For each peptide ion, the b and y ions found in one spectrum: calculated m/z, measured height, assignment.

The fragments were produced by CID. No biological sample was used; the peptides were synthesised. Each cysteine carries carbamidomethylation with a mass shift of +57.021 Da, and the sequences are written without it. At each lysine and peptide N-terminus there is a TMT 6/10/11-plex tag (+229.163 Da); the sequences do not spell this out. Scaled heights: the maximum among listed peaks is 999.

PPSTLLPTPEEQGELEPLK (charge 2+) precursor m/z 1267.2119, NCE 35
838.524[999] "b6"
1695.900[849] "y13"
586.413[749] "y3"
725.440[609] "b5"
1948.011[410] "b16"
1497.800[360] "y11"
1036.624[290] "b8"
612.355[260] "b4"
1808.984[160] "y14"
1014.603[140] "y7"
828.539[120] "y5"
1391.762[120] "b11"
1705.885[120] "b14"
715.455[110] "y4"
1818.969[100] "b15"
376.276[90] "y1"
1142.662[90] "y8"
1519.821[80] "b12"
511.308[60] "b3"
1271.704[60] "y9"
1922.068[50] "y15"
1598.848[40] "y12"
935.576[30] "b7"
957.582[30] "y6"
1576.842[30] "b13"
489.360[20] "y2"
848.454[10] "y13^2+"
1400.747[10] "y10"

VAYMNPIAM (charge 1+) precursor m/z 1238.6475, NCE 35
808.422[999] "b5"
1089.596[909] "b8"
1018.559[599] "b7"
694.380[300] "b4"
563.339[250] "b3"
905.475[170] "b6"
400.276[90] "b2"
910.416[40] "y8"
431.232[20] "y4"

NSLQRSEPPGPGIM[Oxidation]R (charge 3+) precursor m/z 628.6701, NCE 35
522.785[999] "b7^2+"
840.440[280] "y8"
781.928[110] "b13^2+"
725.386[90] "b12^2+"
606.811[80] "y11^2+"
414.748[70] "b5^2+"
648.349[60] "b10^2+"
420.723[40] "y8^2+"
458.264[40] "b6^2+"
855.446[40] "b14^2+"
571.312[30] "b8^2+"
1044.564[30] "b7"
544.329[20] "b3"
589.313[20] "y5"
646.334[20] "y6"
672.388[20] "b4"
743.387[20] "y7"
344.213[10] "b1"
431.245[10] "b2"
727.383[10] "y13^2+"
770.899[10] "y14^2+"
1056.514[10] "y10"

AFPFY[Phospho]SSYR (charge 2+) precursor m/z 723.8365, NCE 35
999.397[999] "y7"
448.276[589] "b2"
1146.466[380] "y8"
301.207[370] "b1"
692.397[120] "b4"
935.427[80] "b5"
1272.554[70] "b8"
338.182[50] "y2"
902.344[50] "y6"
512.246[40] "y4"
755.276[40] "y5"
1022.459[40] "b6"
1109.491[40] "b7"
425.214[30] "y3"
500.202[30] "y7^2+"
573.736[20] "y8^2+"
545.328[10] "b3"

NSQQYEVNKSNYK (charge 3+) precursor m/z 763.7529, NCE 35
655.895[999] "y7^2+"
720.417[542] "y8^2+"
740.414[542] "y4"
687.362[371] "b4"
606.361[357] "y6^2+"
979.468[357] "b6"
973.523[342] "y12^2+"
957.492[271] "b12^2+"
376.276[257] "y1"
549.340[243] "y5^2+"
539.339[228] "y2"
775.422[214] "b9^2+"
801.948[200] "y9^2+"
559.304[185] "b3"
818.938[185] "b10^2+"
865.978[185] "y10^2+"
930.007[185] "y11^2+"
653.382[171] "y3"
875.960[157] "b11^2+"
850.426[143] "b5"
1078.537[143] "b7"
1211.715[128] "y6"
344.213[114] "b1"
431.245[114] "b2"
1192.580[100] "b8"
1097.672[86] "y5"
1310.783[43] "y7"
1439.826[29] "y8"

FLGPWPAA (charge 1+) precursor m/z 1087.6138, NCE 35
830.476[999] "b5"
998.566[420] "b7"
490.323[280] "b2"
547.344[270] "b3"
711.382[140] "y7"
377.239[120] "b1"
644.397[50] "b4"
927.529[40] "b6"
541.277[30] "y5"
598.298[30] "y6"
444.224[10] "y4"

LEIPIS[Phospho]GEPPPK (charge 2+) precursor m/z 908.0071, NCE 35
667.434[999] "y4"
1148.580[460] "b8"
585.381[390] "b3"
473.328[220] "y2"
472.297[210] "b2"
853.498[190] "y6"
376.276[160] "y1"
1230.633[130] "y9"
1133.581[120] "y8"
736.884[110] "y11^2+"
795.518[90] "b5"
570.381[80] "y3"
1245.633[50] "b9"
343.254[40] "b1"
796.477[40] "y5"
1439.739[40] "b11"
1343.717[30] "y10"
615.820[20] "y9^2+"
567.294[10] "y8^2+"
682.434[10] "b4"
1019.538[10] "b7"
1020.496[10] "y7"
1342.686[10] "b10"